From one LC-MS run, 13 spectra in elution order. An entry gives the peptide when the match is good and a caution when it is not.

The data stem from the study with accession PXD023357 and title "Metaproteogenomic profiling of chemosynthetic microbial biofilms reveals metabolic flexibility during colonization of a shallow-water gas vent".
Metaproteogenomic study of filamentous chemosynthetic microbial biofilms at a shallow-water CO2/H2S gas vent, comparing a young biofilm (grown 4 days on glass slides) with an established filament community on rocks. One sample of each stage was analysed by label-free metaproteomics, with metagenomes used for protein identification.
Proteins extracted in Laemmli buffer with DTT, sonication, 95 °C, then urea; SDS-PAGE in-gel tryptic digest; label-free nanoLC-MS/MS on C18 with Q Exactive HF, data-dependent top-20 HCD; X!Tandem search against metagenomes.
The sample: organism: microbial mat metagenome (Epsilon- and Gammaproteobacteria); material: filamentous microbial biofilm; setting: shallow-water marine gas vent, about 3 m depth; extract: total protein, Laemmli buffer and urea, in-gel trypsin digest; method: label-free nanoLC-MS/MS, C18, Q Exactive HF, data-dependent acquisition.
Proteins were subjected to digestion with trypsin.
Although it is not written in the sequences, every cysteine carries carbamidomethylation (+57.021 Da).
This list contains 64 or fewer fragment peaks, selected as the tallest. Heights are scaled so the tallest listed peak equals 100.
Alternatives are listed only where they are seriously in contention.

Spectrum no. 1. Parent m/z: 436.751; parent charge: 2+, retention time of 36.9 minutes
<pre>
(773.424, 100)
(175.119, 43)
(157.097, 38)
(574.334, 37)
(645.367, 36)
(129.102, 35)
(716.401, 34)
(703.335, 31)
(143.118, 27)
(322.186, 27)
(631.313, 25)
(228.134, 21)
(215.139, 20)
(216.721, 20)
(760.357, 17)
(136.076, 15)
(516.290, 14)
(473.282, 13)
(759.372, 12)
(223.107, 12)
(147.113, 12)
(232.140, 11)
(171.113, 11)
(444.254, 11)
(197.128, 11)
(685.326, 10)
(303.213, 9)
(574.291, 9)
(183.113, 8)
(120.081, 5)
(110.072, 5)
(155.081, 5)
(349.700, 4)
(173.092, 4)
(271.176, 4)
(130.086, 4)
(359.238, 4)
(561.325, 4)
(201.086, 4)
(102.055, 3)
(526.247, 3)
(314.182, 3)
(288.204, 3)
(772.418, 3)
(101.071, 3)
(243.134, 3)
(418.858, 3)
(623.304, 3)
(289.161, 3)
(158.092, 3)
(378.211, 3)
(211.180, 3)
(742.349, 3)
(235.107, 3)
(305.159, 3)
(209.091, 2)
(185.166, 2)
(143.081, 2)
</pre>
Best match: no confident match
Neutral mass: 871.487 Da

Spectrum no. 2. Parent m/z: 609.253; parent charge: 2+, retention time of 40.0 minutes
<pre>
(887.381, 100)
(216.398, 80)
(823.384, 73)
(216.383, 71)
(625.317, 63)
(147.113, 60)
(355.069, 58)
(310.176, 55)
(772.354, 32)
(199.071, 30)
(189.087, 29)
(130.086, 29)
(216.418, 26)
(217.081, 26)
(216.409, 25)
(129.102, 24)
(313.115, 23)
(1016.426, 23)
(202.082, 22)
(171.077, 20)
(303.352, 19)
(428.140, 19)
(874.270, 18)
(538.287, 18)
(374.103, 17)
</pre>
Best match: GGSEDM[+15.9949]SS[+27.9949]LYK
Assignment confidence: more likely than not
Other candidates: GGSEDM[+15.9949]S[+27.9949]SLYK - less likely
The site of the modification is ambiguous.
Neutral mass: 1216.491 Da
Ions assigned for the first candidate:
y7	887.381
y7-CH4SO	823.384
y5	625.317
y1	147.113
y2	310.176
y6	772.354
internal-SE-H2O	199.071
internal-SE-CO	189.087
y1-NH3	130.086
internal-SE	217.081
y1-H2O	129.102
b4-H2O	313.115
y8	1016.426
b3	202.082
b5-H2O	428.140
y4	538.287

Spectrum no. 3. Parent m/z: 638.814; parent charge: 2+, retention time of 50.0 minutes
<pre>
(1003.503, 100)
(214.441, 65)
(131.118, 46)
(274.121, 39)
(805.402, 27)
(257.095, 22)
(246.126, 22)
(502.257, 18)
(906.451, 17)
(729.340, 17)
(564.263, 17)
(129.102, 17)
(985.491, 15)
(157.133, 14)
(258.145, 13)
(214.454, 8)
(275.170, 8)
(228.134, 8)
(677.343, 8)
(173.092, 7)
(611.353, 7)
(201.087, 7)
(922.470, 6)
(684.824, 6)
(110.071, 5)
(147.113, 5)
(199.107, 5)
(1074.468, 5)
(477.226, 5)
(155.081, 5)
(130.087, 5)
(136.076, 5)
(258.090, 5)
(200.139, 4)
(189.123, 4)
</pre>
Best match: ICPTGALSSN[+0.9840]QK
Assignment confidence: highly likely
Other candidates: none found
Explained intensity: 57% | Neutral mass: 1275.613 Da
Ions assigned:
y10	1003.503
b2	274.121
y8	805.402
a2	246.126
y10^2+	502.257
y9	906.451
y5	564.263
y1-H2O	129.102
y10-H2O	985.491
y2-NH3	258.145
y2	275.170
y6	677.343
y1	147.113
internal-PT	199.107
y4	477.226
y1-NH3	130.087
internal-CP	258.090

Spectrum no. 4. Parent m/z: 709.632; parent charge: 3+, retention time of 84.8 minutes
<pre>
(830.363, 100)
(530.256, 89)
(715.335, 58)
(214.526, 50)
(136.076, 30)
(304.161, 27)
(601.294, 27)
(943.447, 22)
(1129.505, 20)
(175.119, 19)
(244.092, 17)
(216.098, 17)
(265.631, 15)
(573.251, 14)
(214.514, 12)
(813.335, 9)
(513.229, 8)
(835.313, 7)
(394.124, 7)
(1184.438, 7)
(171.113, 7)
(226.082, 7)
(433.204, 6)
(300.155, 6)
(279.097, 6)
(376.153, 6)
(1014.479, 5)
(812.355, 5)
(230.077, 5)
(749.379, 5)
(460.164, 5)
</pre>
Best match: unassigned
Neutral mass: 2125.874 Da

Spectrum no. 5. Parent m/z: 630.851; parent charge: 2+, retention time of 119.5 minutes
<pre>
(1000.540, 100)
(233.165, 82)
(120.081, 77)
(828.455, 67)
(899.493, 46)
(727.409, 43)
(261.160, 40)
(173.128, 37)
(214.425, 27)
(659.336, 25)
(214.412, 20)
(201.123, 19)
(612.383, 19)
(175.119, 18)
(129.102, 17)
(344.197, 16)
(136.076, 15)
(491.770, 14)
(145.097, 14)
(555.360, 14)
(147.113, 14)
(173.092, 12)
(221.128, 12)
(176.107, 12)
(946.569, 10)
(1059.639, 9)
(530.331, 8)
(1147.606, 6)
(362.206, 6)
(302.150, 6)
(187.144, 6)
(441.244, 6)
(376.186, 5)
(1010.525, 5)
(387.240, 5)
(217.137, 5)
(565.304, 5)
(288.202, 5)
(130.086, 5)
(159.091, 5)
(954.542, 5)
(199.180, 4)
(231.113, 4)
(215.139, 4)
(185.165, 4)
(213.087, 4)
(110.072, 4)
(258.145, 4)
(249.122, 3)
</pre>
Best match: LFTATS[+27.9949]GPGLLR
Assignment confidence: highly likely
Other candidates: none found
Explained intensity: 68% | Neutral mass: 1259.687 Da
Ions assigned:
y10	1000.540
a2	233.165
imm. F	120.081
y8	828.455
y9	899.493
y7	727.409
b2	261.160
y6	612.383
y1	175.119
b3-H2O	344.197
y10-H2O^2+	491.770
internal-TA-CO	145.097
y5	555.360
internal-TA	173.092
internal-FT-CO	221.128
y11	1147.606
b3	362.206
y9-H2O^2+	441.244
y11-H2O^2+	565.304
y2	288.202
internal-FT-H2O	231.113
internal-FT	249.122

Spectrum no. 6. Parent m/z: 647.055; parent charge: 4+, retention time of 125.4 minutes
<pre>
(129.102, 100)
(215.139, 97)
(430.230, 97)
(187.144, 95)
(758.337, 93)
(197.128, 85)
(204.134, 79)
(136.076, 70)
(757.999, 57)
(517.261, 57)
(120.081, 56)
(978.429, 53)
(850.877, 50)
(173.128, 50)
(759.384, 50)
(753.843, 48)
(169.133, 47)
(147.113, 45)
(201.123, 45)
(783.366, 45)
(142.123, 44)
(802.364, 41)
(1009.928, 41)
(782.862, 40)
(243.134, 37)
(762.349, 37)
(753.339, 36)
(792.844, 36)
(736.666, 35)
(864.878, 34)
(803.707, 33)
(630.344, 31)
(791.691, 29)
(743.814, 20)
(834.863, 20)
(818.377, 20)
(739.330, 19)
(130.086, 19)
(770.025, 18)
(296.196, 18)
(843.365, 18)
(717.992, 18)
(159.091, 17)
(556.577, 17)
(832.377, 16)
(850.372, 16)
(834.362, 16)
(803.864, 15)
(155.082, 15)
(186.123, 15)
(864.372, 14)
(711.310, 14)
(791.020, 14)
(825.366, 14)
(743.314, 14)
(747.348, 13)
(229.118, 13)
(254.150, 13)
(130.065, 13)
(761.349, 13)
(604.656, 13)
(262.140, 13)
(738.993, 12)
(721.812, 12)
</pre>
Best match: ITVGPVGYMPQSAPSM[+15.9949]GVELSPEGK plus a calcium ion in place of two protons (+37.947 Da), site not determined
Assignment confidence: less likely
Other candidates: none found
Neutral mass: 2584.191 Da
Ions assigned:
y1-H2O	129.102
b2	215.139
y4	430.230
a2	187.144
b2-H2O	197.128
y2	204.134
imm. Y	136.076
y5	517.261
y1	147.113
y16-CH4SO^2+	802.364
y19^2+	1009.928
y6	630.344
y16^2+ 13C	834.863
y1-NH3	130.086
b3-H2O	296.196
y16^2+	834.362
y2-H2O	186.123
y16-H2O^2+	825.366
internal-VGP	254.150
y14^2+	721.812

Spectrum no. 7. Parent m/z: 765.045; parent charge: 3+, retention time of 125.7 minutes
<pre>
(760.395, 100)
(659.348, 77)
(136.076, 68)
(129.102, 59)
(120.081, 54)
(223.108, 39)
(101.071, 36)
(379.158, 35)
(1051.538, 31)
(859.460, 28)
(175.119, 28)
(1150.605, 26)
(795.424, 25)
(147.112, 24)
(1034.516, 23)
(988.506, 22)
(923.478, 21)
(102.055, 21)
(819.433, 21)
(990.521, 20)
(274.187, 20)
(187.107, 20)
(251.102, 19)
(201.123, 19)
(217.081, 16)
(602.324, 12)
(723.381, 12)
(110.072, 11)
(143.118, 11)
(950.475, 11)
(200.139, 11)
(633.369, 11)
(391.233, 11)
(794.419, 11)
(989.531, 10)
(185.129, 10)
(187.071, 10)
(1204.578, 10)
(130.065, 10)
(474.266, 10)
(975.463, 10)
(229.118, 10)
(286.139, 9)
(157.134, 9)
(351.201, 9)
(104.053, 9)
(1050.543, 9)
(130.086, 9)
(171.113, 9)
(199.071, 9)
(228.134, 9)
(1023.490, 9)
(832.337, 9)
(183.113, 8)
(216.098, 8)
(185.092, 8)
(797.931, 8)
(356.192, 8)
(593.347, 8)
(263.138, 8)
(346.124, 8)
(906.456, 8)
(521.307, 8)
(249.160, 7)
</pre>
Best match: ALLGGMM[+15.9949]SPTISEEVTGQAEVR at M+1
Assignment confidence: about even
Other candidates: ALLGGM[+15.9949]MSPTISEEVTGQAEVR at M+1 - about even
The site of the modification is ambiguous.
Neutral mass: 2292.113 Da (M+1 peak)
Ions assigned for the first candidate:
y7	760.395
y6	659.348
imm. Q	101.071
y8	859.460
y1	175.119
y9	988.506
imm. E	102.055
y2	274.187
y5	602.324
b2	185.129
y11	1204.578
y4	474.266
b10	975.463
internal-SPT	286.139
a2	157.134
imm. M	104.053
internal-LGG	228.134
internal-SEE	346.124

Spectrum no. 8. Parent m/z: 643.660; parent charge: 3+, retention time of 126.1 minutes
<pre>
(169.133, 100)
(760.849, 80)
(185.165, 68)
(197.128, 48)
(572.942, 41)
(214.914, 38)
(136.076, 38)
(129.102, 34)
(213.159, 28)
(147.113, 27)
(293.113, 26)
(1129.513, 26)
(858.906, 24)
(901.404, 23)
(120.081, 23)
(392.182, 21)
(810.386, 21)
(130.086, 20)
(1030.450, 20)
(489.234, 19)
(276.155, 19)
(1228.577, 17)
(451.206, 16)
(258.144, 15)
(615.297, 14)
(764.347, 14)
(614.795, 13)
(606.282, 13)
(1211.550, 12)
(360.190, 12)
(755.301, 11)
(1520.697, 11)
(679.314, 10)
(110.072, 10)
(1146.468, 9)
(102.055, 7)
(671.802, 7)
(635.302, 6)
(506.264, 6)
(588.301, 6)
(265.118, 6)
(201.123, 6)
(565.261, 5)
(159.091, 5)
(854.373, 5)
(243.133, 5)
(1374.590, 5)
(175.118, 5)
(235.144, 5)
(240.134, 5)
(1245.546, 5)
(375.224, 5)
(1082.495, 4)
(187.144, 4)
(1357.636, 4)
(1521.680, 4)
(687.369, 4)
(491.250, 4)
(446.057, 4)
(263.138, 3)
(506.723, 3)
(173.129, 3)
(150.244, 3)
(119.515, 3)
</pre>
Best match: not identified
Neutral mass: 1927.958 Da

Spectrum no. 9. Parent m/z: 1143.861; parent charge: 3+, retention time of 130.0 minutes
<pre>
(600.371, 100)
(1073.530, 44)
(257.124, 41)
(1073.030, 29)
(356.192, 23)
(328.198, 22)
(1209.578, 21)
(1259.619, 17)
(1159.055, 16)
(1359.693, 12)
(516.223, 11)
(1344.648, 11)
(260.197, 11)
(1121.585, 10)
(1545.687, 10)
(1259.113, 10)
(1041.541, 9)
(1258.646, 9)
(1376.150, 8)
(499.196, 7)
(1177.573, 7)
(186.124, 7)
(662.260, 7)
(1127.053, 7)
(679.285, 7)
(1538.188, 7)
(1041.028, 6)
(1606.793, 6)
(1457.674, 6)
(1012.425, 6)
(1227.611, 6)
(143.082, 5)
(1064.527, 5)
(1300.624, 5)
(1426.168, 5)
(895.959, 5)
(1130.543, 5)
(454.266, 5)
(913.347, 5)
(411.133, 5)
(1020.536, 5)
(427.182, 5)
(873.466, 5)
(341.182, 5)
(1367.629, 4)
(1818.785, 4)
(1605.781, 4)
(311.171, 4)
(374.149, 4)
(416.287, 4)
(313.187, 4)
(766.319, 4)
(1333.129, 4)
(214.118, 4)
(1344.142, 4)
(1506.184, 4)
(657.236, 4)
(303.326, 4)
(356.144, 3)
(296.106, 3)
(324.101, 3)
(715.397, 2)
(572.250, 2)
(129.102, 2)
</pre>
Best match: AANVCYSMVNGMPEEAIMVTHTFSADPSGTLK at M+1
Assignment confidence: more likely than not
Other candidates: AANVCYSMVN[+0.9840]GMPEEAIMVTHTFSADPSGTLK - less likely
Deamidation and a 13C precursor both add about 1 Da.
Neutral mass: 3428.561 Da (M+1 peak)
Ions assigned for the first candidate:
b3	257.124
b4	356.192
a4	328.198
b5	516.223
y13-NH3	1344.648
y2	260.197
b5-NH3	499.196
b6-NH3	662.260
b6	679.285
b2	143.082
internal-CYS	411.133
internal-PEEA	427.182
internal-NVC	374.149
b7	766.319
internal-PEE	356.144
y1-H2O	129.102

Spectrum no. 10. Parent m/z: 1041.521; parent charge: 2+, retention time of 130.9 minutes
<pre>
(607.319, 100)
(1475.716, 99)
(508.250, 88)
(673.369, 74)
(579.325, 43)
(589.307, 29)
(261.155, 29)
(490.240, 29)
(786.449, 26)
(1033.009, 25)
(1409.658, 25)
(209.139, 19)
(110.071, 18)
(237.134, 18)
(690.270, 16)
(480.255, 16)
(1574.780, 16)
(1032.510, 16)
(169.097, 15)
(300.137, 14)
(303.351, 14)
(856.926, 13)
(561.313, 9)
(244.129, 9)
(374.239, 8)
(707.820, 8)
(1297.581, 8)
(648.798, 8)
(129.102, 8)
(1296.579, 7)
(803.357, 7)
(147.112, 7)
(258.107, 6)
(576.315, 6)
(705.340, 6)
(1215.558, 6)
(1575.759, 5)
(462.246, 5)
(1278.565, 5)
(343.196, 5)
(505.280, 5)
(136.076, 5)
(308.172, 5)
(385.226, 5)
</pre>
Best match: no confident match
Neutral mass: 2081.027 Da

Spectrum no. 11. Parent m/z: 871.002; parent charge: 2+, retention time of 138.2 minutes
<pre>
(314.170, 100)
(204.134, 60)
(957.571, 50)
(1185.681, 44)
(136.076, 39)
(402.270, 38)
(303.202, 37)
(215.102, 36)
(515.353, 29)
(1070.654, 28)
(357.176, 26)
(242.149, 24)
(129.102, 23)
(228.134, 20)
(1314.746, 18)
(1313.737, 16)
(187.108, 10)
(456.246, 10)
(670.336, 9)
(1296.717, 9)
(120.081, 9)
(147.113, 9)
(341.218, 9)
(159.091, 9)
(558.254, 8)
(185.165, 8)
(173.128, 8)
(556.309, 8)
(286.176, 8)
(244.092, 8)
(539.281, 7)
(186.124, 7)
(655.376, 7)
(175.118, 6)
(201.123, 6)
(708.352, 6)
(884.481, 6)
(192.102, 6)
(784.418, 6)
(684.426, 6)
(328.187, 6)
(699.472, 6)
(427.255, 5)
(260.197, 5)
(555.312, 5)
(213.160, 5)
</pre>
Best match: VDVLQDVSGNAIILVGK at M+1
Assignment confidence: almost certain
Other candidates: none found
Explained intensity: 65% | Neutral mass: 1739.989 Da (M+1 peak)
Ions assigned:
b3	314.170
y2	204.134
y12	1185.681
y3	303.202
b2	215.102
y11	1070.654
internal-LQD	357.176
internal-LQ	242.149
y1-H2O	129.102
y13 13C	1314.746
y13	1313.737
a2	187.108
internal-DVLQ	456.246
b6	670.336
y13-NH3	1296.717
y1	147.113
internal-VLQ	341.218
internal-VL-CO	185.165
a3	286.176
internal-QD	244.092
y2-H2O	186.124
internal-DVL	328.187
b4	427.255
b5	555.312
internal-VL	213.160

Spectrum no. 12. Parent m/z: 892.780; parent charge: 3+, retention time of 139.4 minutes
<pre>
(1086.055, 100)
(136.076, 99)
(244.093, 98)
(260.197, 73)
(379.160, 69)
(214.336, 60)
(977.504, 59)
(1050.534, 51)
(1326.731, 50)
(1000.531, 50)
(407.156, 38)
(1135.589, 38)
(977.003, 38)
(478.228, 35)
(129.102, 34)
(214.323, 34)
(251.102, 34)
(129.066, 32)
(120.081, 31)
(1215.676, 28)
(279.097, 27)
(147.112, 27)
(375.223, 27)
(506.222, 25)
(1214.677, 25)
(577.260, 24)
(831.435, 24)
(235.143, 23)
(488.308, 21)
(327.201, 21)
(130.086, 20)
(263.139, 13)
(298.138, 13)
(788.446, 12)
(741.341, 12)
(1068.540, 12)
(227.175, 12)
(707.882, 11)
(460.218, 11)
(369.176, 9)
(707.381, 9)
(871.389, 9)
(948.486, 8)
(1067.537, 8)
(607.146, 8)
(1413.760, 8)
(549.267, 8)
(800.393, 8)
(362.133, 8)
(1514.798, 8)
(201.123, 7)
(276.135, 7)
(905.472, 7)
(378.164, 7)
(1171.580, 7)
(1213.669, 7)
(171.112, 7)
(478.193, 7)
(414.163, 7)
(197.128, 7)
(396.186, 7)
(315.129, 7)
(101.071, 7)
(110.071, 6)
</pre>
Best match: GADYVAFGSFFASPTKP[+15.9949]DSNIIDLK
Assignment confidence: less likely
Other candidates: GADYVAFGSFFASP[+15.9949]TKPDSNIIDLK - less likely
The site of the modification is ambiguous.
Neutral mass: 2675.318 Da
Ions assigned for the first candidate:
y20^2+	1086.055
imm. Y	136.076
b3	244.093
y2	260.197
a4	379.160
y18^2+ 13C	977.504
y19^2+	1050.534
b4	407.156
y21^2+	1135.589
y18^2+	977.003
a5	478.228
y1-H2O	129.102
internal-DY-CO	251.102
b2	129.066
imm. F	120.081
internal-DY	279.097
y1	147.112
y3	375.223
b5	506.222
b6	577.260
y15^2+	831.435
internal-YV-CO	235.143
y4	488.308
internal-PTK	327.201
y1-NH3	130.086
internal-YV	263.139
internal-II	227.175
y17^2+	948.486
a6	549.267
y14	1514.798
internal-AFG	276.135
internal-DYV	378.164
internal-VA	171.112
a2	101.071

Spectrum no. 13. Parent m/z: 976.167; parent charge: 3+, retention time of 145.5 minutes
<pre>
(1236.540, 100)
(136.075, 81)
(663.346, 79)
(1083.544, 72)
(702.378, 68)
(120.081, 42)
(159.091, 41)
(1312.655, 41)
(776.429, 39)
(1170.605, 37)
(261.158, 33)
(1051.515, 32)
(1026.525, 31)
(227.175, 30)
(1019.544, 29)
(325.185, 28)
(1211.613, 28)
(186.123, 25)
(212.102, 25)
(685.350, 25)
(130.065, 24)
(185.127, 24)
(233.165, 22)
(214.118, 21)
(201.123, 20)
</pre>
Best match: LFLDNVPNIQSSWVTQGSYIGQM[+15.9949]ALK at M+1
Assignment confidence: highly likely
Other candidates: none found
Explained intensity: 78% | Neutral mass: 2925.479 Da (M+1 peak)
Ions assigned:
imm. Y	136.075
y6	663.346
y10	1083.544
b6	702.378
imm. F	120.081
imm. W	159.091
y12	1312.655
y7	776.429
b2	261.158
y9	1026.525
y10-CH4SO	1019.544
internal-PNI	325.185
y11	1211.613
internal-NV-CO	186.123
internal-PN	212.102
b6-NH3	685.350
internal-AL	185.127
a2	233.165
internal-NV	214.118
internal-VT	201.123